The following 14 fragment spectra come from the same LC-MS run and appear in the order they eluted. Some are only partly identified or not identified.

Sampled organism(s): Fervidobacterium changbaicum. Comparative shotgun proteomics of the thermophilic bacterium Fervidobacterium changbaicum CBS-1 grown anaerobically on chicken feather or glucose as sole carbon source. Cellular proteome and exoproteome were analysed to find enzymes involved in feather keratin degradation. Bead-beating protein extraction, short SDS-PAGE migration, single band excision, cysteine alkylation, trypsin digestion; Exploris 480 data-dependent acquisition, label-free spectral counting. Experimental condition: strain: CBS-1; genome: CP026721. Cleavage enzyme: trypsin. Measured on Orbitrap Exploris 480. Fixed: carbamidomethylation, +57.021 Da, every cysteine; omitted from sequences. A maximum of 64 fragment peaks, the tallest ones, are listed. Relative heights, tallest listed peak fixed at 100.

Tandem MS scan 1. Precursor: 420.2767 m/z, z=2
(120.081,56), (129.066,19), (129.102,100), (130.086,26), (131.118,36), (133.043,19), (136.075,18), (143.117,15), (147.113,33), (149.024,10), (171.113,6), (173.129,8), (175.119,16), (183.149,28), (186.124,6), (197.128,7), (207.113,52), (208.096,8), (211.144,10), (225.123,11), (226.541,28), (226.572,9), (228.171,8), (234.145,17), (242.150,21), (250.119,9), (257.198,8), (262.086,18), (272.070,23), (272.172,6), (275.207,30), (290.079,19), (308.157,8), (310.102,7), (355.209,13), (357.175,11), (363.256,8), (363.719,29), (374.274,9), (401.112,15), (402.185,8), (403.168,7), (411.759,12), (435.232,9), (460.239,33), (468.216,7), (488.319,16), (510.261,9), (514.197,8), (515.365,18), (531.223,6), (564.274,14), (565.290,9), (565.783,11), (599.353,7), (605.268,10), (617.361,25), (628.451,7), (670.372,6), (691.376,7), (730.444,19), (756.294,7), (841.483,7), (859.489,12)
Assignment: NPILVKR
Probability: 75%
Not ruled out: none in contention
Annotation: y1 = 175.119; b3-NH3 = 308.157; y6²⁺ = 363.256; precursor-NH3²⁺ = 411.759; y4 = 515.365; y5 = 628.451

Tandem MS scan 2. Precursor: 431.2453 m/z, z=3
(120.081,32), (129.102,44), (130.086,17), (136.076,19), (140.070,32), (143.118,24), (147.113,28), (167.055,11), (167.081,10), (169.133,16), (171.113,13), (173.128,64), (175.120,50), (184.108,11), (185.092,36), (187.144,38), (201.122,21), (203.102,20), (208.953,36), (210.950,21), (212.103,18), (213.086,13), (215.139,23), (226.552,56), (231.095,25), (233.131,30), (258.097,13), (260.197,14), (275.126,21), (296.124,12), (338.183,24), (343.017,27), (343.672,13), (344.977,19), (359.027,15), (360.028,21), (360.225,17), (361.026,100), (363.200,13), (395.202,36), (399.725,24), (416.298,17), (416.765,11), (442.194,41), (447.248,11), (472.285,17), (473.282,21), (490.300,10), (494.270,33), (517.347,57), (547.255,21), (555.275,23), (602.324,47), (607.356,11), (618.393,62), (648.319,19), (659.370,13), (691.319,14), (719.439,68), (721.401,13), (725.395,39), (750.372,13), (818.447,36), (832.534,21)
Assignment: QTTEITTTLRK
Probability: 99%
Not ruled out: none in contention
Theoretical neutral mass: 1290.7143 Da
Explained intensity: 27%
Bonds covered: 6 of 10
Cleavage: one end was not made by the enzyme
Annotation: y1-H2O = 129.102; y1-NH3 = 130.086; y1 = 147.113; b2-H2O = 212.103; b2-NH3 = 213.086; y6²⁺ = 360.225; y3 = 416.298; y7²⁺ = 416.765; b4-H2O = 442.194; y8-H2O²⁺ = 472.285; y4 = 517.347; b5-H2O = 555.275; y5 = 618.393; y6 = 719.439; y7 = 832.534

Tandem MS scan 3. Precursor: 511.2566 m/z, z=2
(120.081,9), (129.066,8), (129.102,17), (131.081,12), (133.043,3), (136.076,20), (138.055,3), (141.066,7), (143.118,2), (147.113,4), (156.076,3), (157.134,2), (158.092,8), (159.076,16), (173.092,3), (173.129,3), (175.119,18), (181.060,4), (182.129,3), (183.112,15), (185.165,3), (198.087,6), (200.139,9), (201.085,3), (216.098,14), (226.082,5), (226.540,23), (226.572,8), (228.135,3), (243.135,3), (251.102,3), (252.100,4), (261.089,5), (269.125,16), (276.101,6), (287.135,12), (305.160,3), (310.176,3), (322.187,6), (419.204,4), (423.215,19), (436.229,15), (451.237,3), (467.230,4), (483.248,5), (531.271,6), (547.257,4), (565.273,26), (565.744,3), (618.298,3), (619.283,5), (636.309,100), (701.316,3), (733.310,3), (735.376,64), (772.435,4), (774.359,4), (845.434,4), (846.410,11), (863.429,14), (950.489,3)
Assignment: ASQVAQ[+0.9840]NFR
Probability: 99%
Not ruled out: none in contention
Theoretical neutral mass: 1020.4989 Da
Explained intensity: 64%
Bonds covered: 7 of 8
Annotation: imm(F) = 120.081; a2 = 131.081; b2-H2O = 141.066; y1-NH3 = 158.092; b2 = 159.076; int(AQ[+0.9840]-CO) = 173.092; y1 = 175.119; int(SQ-H2O) = 198.087; int(QV-CO) = 200.139; int(AQ[+0.9840]) = 201.085; int(SQ) = 216.098; int(QV) = 228.135; b3-H2O = 269.125; b3 = 287.135; y2-NH3 = 305.160; y2 = 322.187; y3-NH3 = 419.204; y3 = 436.229; y4-H2O = 547.257; y4 = 565.273; y5-NH3 = 619.283; y5 = 636.309; y6 = 735.376; y7-NH3 = 846.410; y7 = 863.429

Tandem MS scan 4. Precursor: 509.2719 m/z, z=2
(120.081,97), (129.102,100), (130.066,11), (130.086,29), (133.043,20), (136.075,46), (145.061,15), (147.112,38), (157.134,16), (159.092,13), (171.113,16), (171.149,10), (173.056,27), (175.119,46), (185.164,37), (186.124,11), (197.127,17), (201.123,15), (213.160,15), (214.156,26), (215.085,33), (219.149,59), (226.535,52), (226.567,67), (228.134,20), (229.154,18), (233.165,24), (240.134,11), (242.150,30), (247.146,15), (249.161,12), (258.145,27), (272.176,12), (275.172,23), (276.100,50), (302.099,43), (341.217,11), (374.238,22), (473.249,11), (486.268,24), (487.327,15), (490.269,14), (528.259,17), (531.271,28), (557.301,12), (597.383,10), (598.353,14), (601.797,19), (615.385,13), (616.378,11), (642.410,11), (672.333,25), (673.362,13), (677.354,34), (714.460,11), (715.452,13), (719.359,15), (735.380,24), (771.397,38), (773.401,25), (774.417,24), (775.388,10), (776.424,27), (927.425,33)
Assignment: FVVDAPAGGGK
Probability: 90%
Not ruled out: none in contention
Theoretical neutral mass: 1016.5291 Da
Explained intensity: 28%
Bonds covered: 5 of 10
Cleavage: one end was not made by the enzyme
Annotation: imm(F) = 120.081; y1-H2O = 129.102; y1-NH3 = 130.086; y1 = 147.112; y2-H2O = 186.124; a2 = 219.149; int(APA) = 240.134; b2 = 247.146; y6 = 486.268; y7 = 557.301; y8 = 672.333; y9 = 771.397

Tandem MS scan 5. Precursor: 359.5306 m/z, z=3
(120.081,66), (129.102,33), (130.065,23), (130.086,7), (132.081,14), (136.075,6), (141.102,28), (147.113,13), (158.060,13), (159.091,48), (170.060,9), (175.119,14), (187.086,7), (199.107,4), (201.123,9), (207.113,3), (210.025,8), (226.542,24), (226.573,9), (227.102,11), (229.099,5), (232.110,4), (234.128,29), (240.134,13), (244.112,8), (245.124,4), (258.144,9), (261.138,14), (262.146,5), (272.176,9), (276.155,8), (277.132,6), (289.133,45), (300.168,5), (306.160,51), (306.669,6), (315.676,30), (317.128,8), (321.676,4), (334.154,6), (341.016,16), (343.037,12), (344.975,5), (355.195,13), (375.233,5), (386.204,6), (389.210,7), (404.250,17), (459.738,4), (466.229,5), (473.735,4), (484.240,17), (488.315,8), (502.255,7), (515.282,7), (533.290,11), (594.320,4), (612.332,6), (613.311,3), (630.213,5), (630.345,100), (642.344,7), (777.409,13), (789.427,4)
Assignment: IWFPEKEK
Probability: 99%
Not ruled out: none in contention
Theoretical neutral mass: 1075.5702 Da
Explained intensity: 56%
Bonds covered: 6 of 7
Cleavage: one end was not made by the enzyme
Annotation: imm(F) = 120.081; y1-H2O = 129.102; y1-NH3 = 130.086; y1 = 147.113; imm(W) = 159.091; int(PE-CO) = 199.107; int(PE) = 227.102; y2-H2O = 258.144; a2 = 272.176; y2 = 276.155; b2 = 300.168; int(WF-CO) = 306.160; y5-H2O²⁺ = 306.669; y5²⁺ = 315.676; int(WF) = 334.154; int(PEK) = 355.195; y6²⁺ = 389.210; y3 = 404.250; y7-NH3²⁺ = 473.735; int(PEKE) = 484.240; y4-H2O = 515.282; y4 = 533.290; y5-H2O = 612.332; y5 = 630.345; y6 = 777.409

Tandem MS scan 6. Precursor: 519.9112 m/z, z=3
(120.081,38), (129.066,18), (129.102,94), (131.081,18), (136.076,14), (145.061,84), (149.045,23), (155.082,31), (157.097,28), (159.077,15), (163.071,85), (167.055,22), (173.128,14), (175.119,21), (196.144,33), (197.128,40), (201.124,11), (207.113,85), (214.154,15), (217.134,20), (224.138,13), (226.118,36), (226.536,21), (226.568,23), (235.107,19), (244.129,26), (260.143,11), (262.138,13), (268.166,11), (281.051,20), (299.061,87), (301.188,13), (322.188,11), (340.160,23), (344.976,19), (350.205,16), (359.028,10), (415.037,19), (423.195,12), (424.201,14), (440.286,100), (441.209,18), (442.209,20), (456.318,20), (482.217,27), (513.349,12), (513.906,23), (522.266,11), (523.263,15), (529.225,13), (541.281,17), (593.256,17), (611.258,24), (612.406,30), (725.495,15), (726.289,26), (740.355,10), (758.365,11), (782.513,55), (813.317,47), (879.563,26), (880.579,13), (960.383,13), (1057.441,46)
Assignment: QIMKPFSDECFR
Probability: 99%
Not ruled out: none in contention
Theoretical neutral mass: 1556.7116 Da
Explained intensity: 19%
Bonds covered: 8 of 11
Cleavage: one end was not made by the enzyme
Annotation: imm(F) = 120.081; y1 = 175.119; a2 = 214.154; b2-H2O = 224.138; y2 = 322.188; y3 = 482.217; precursor-H2O³⁺ = 513.906; y8²⁺ = 529.225; y4-H2O = 593.256; y4 = 611.258; y5 = 726.289; y6 = 813.317; y7 = 960.383; y8 = 1057.441

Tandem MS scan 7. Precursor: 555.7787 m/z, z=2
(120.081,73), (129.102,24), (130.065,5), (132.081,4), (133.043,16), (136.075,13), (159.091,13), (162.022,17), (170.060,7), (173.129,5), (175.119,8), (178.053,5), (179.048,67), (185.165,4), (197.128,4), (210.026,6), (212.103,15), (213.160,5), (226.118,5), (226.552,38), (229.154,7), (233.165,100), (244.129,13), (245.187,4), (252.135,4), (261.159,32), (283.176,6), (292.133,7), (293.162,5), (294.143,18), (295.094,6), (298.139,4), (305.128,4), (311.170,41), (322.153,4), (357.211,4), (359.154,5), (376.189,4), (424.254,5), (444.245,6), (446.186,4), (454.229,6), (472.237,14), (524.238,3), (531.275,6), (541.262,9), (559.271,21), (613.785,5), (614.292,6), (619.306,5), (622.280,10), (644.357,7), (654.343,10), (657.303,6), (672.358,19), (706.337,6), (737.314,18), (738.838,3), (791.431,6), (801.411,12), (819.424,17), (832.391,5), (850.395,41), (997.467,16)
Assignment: IFLDKDSIC
Probability: 99%
Not ruled out: none in contention
Theoretical neutral mass: 1109.5427 Da
Explained intensity: 54%
Bonds covered: 6 of 8
Cleavage: one end was not made by the enzyme
Annotation: imm(F) = 120.081; imm(C(cam)) = 133.043; y1 = 179.048; a2 = 233.165; int(DK) = 244.129; b2 = 261.159; y2 = 292.133; int(LDK) = 357.211; int(DKD) = 359.154; int(FLD) = 376.189; int(KDSI) = 444.245; int(DKDS) = 446.186; int(LDKD) = 472.237; y5 = 622.280; y6 = 737.314; a7 = 791.431; b7-H2O = 801.411; b7 = 819.424; y7-H2O = 832.391; y7 = 850.395; y8 = 997.467

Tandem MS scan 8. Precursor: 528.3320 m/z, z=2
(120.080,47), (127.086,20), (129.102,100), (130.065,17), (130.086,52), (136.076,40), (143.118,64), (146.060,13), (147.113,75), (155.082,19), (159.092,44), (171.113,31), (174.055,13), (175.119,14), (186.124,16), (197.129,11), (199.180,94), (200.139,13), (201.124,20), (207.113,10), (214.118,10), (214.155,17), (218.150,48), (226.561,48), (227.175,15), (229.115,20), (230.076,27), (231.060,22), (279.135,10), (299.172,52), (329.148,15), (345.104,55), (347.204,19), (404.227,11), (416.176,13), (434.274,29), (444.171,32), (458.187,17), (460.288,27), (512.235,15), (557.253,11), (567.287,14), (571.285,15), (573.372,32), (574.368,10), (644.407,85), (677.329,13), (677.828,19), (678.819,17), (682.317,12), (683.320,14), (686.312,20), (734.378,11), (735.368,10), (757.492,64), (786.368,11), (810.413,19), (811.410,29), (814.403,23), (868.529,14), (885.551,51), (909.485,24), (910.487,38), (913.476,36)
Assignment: AVQIALLTAR
Probability: 99%
Not ruled out: none in contention
Theoretical neutral mass: 1054.6499 Da
Explained intensity: 27%
Bonds covered: 7 of 9
Cleavage: one end was not made by the enzyme
Annotation: a2 = 143.118; b2 = 171.113; y1 = 175.119; b3 = 299.172; y3 = 347.204; y8-H2O²⁺ = 434.274; y4 = 460.288; y5 = 573.372; y6 = 644.407; y7 = 757.492; y8-NH3 = 868.529; y8 = 885.551

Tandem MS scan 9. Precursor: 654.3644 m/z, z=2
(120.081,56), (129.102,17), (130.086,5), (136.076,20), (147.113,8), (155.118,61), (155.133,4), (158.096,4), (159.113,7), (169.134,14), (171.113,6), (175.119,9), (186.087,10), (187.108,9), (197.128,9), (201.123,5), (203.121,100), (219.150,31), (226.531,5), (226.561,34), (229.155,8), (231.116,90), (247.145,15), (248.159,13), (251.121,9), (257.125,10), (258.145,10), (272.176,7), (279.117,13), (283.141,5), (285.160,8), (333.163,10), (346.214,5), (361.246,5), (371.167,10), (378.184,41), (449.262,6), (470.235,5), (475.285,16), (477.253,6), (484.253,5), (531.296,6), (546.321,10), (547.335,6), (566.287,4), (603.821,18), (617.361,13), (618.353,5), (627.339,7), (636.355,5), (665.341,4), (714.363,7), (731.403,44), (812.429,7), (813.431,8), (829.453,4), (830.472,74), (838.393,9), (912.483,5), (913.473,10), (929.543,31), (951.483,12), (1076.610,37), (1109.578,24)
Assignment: VMFVVNAANITK with an M+1 precursor
Probability: 99%
Not ruled out: none in contention
Theoretical neutral mass: 1305.7115 Da
Explained intensity: 63%
Bonds covered: 10 of 11
Annotation: imm(F) = 120.081; y1-H2O = 129.102; y1-NH3 = 130.086; y1 = 147.113; int(NA) = 186.087; a2 = 203.121; int(FV-CO) = 219.150; b2 = 231.116; int(FV) = 247.145; y2 = 248.159; int(MF-CO) = 251.121; int(NAA) = 257.125; int(MF) = 279.117; int(FVV) = 346.214; y3 = 361.246; int(NAAN) = 371.167; b3 = 378.184; y4 = 475.285; b4 = 477.253; y5 = 546.321; y6 = 617.361; y7 = 731.403; y8 = 830.472; y9 = 929.543; y10 = 1076.610

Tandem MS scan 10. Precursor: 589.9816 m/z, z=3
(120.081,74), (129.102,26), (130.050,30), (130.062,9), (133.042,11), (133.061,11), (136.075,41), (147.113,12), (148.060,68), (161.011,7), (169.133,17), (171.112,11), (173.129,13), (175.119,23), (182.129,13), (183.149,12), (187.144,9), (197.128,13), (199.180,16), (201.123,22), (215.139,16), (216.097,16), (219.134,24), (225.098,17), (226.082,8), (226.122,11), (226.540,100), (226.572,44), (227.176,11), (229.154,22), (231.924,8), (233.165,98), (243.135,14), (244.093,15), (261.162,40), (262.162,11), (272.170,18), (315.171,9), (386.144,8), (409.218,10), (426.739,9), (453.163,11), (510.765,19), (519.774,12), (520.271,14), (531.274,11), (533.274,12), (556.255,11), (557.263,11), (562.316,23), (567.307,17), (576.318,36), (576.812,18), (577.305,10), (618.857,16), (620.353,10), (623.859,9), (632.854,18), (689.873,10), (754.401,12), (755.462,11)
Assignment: HSAIM[+15.9949]KPVASLLNELE
Probability: 99%
Not ruled out: none in contention
Theoretical neutral mass: 1766.9237 Da
Explained intensity: 25%
Bonds covered: 9 of 15
Cleavage: one end was not made by the enzyme
Annotation: y1-H2O = 130.050; y1 = 148.060; b2 = 225.098; y2-H2O = 243.135; b4 = 409.218; b10-H2O²⁺ = 510.765; b10²⁺ = 519.774; b10²⁺+i = 520.271; b5 = 556.255; b11-H2O²⁺ = 567.307; b11²⁺ = 576.318; b6-CH4SO = 620.353; b12-H2O²⁺ = 623.859; b12²⁺ = 632.854; b13²⁺ = 689.873; b14²⁺ = 754.401

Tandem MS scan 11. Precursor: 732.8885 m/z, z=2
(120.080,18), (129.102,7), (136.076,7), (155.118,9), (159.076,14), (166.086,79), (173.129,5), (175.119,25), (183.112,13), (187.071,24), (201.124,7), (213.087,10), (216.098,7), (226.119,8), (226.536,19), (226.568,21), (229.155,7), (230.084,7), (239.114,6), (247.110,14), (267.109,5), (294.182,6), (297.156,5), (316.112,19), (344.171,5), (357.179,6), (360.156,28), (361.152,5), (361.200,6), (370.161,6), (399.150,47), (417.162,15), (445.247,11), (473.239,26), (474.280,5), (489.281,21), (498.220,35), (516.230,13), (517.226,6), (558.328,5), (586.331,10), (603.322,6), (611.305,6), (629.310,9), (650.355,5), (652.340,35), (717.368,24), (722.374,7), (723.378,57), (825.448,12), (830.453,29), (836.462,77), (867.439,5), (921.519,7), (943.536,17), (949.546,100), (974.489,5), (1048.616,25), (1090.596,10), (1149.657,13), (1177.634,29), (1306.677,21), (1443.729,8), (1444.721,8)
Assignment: DAETVIIAYGSVAR
Probability: 99%
Not ruled out: none in contention
Theoretical neutral mass: 1463.7620 Da
Explained intensity: 51%
Bonds covered: 9 of 13
Cleavage: one end was not made by the enzyme
Annotation: imm(Y) = 136.076; a2 = 159.076; int(TV-CO) = 173.129; y1 = 175.119; int(TV-H2O) = 183.112; b2 = 187.071; int(TV) = 201.124; b3 = 316.112; b4-H2O = 399.150; b4 = 417.162; y5 = 489.281; b5-H2O = 498.220; b5 = 516.230; b6-H2O = 611.305; b6 = 629.310; y6 = 652.340; y7 = 723.378; y8 = 836.462; y9 = 949.546; y10 = 1048.616; y11 = 1149.657

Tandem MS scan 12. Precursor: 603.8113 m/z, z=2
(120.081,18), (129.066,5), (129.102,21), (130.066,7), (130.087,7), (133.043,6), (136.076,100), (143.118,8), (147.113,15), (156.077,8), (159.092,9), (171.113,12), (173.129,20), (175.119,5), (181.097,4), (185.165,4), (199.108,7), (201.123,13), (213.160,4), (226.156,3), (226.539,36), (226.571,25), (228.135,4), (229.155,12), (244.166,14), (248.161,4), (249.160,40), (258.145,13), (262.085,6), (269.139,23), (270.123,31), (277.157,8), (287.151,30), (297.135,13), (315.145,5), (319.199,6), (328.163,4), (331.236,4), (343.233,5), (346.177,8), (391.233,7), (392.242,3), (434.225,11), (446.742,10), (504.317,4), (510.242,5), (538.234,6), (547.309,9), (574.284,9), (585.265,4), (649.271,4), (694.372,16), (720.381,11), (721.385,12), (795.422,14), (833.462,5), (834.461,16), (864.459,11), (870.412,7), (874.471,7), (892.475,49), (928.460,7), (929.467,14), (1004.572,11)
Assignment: QWPTFLDATK
Probability: 99%
Not ruled out: none in contention
Theoretical neutral mass: 1205.6081 Da
Explained intensity: 33%
Bonds covered: 8 of 9
Cleavage: one end was not made by the enzyme
Annotation: imm(F) = 120.081; y1-H2O = 129.102; y1-NH3 = 130.087; y1 = 147.113; imm(W) = 159.092; y2 = 248.161; a2 = 287.151; b2-H2O = 297.135; b2 = 315.145; y3 = 319.199; int(PTF-H2O) = 328.163; int(PTF) = 346.177; y4 = 434.225; y8²⁺ = 446.742; y5 = 547.309; int(PTFLD) = 574.284; y6 = 694.372; y7 = 795.422; b7-H2O = 870.412; y8-H2O = 874.471; y8 = 892.475

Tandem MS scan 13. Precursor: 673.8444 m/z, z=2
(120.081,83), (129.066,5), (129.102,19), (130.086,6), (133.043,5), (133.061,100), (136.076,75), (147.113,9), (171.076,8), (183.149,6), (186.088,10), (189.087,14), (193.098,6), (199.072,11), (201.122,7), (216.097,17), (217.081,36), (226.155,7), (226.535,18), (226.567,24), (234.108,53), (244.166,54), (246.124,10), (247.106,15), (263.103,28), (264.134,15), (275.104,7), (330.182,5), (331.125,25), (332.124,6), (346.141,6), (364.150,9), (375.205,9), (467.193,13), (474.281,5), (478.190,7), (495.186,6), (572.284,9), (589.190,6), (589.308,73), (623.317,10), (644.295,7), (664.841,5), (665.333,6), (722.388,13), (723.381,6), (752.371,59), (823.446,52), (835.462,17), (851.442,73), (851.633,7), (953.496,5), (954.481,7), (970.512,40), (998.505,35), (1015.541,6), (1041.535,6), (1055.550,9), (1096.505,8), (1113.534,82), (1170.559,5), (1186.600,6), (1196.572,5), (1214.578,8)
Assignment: QYGYLVTFMPK
Probability: 50%
Not ruled out: QYGYIVTFMPK (confidence 50%)
The I/L forms fit the peaks equally well.
Annotation, taking the likeliest candidate: imm(F) = 120.081; y1-H2O = 129.102; y1-NH3 = 130.086; imm(Y) = 136.076; y1 = 147.113; y2-H2O = 226.155; y2 = 244.166; a2 = 264.134; b2-NH3 = 275.104; b3-NH3 = 332.124; y3 = 375.205; b4-NH3 = 495.186; y5 = 623.317; precursor-H2O²⁺ = 664.841; precursor-NH3²⁺ = 665.333; y6 = 722.388; y7 = 835.462; b8-H2O = 954.481; y9 = 1055.550

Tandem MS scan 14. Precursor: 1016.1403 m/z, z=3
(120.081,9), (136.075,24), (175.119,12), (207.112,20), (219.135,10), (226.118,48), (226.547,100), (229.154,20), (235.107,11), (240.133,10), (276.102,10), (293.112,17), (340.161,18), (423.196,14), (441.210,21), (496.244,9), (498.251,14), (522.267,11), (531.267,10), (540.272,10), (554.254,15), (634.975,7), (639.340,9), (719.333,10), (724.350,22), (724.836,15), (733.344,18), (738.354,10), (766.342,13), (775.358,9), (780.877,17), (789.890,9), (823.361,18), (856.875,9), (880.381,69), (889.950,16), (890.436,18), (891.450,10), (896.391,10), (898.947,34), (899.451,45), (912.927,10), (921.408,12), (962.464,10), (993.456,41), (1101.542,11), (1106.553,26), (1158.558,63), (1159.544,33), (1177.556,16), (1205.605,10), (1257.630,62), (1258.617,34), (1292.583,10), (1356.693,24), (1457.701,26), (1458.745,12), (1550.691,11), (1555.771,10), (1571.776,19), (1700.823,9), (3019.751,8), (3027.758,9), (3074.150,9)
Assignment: TDAN[-17.0265]GVAHFPAIDAGEYEVIIGGPDSYER
Probability: 35%
Not ruled out: none in contention
Annotation: imm(F) = 120.081; imm(Y) = 136.075; y1 = 175.119; y4 = 554.254; y6 = 766.342; b16²⁺ = 775.358; y7 = 823.361; b17²⁺ = 856.875; y8 = 880.381; b9 = 896.391; b18²⁺ = 921.408; b10 = 993.456; y10 = 1106.553; b12-H2O = 1159.544; b12 = 1177.556; y11 = 1205.605; b13 = 1292.583